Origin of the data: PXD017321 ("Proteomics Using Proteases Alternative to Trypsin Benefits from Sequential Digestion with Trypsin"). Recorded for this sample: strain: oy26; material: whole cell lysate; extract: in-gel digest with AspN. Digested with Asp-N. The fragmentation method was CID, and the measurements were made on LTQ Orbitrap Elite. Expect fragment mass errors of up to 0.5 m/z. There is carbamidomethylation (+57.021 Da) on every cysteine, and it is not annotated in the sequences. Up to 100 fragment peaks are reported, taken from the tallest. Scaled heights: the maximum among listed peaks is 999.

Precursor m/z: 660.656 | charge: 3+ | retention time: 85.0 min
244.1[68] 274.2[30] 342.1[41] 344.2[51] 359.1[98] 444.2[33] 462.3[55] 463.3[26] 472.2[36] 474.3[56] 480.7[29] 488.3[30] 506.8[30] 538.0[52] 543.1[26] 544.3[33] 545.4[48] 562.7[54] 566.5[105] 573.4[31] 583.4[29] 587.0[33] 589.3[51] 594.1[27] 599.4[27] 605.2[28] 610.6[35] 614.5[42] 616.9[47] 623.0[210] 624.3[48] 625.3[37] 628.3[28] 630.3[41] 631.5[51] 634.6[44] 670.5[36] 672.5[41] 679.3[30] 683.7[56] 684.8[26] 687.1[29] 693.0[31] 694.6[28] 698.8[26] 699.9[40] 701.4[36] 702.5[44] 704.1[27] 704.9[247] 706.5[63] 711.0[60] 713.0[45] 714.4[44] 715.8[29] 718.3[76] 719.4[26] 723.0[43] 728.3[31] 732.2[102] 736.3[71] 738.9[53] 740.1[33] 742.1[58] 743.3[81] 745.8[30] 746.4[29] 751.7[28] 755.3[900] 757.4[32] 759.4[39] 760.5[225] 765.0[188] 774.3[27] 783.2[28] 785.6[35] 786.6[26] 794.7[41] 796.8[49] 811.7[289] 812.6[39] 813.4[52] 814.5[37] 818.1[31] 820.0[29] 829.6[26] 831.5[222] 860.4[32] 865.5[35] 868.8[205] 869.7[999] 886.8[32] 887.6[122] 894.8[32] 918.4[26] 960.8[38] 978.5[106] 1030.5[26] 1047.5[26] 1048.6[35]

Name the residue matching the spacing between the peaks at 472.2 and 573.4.
The gap comes to 101.2. The residue that fits is threonine (T), residue mass 101.0.

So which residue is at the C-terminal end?
Phenylalanine, i.e. F.

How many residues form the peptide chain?
Peptide length = 17 residues.

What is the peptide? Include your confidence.
DQDITYICLSTAHPAKF - near certain, 99%

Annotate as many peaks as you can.
462.3 is y_4, 599.4 is y_5 +H, 566.5 is y_10++, 623.0 is y_11++ +I, 704.9 is y_12++ +Y, 755.3 is y_13++ +T, 811.7 is y_14++ +I, 868.8 is y_15++ +D, 244.1 is b_2 +DQ, 359.1 is b_3 +D, 472.2 is b_4 +I, 573.4 is b_5 +T, 736.3 is b_6 +Y, 831.5 is b_7-H2O

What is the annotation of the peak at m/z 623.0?
The ion y_11++ gives the peak at m/z 623.0; it corresponds to the last 11 residues (ICLSTAHPAKF), charge 2+.

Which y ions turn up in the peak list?
y4, y5, y10, y11, y12, y13, y14 and y15.

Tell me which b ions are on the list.
b2, b3, b4, b5 and b6.